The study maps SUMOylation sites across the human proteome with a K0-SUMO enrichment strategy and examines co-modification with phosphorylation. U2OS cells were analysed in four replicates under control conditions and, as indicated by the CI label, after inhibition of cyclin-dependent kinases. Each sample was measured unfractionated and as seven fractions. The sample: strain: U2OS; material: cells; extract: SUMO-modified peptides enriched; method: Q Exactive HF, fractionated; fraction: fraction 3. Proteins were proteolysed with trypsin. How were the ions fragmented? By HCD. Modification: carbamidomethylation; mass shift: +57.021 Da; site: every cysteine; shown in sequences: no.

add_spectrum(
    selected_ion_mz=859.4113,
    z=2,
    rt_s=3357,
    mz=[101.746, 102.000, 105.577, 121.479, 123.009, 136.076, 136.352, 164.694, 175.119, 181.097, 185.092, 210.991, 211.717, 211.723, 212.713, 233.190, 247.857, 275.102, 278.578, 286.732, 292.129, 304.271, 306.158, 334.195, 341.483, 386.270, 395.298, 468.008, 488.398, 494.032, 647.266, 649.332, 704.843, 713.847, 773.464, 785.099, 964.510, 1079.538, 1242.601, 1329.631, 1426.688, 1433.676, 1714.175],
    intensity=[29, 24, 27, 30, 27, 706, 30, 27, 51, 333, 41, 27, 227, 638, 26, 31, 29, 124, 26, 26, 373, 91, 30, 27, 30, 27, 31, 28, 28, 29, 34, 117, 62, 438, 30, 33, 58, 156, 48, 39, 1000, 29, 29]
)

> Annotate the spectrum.
mz,ion
136.076,immonium Y
175.119,y1
185.092,int(PS)
275.102,b2-NH3
292.129,b2
306.158,y2
649.332,y5
704.843,y12-H2O 2+
713.847,y12 2+
964.510,y8
1079.538,y9
1242.601,y10
1329.631,y11
1426.688,y12

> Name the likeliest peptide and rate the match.
YQPSYDTTILTEMR
How sure: 0.99

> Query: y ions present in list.
y1, y2, y5, y8, y9, y10, y11 and y12.

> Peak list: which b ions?
b2.

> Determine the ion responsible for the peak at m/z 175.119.
The ion y1 gives the peak at m/z 175.119; it corresponds to the last residue (R), charge 1+.

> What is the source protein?
Upstream-binding protein 1 (UBP1, Q9NZI7), residues 262 to 275.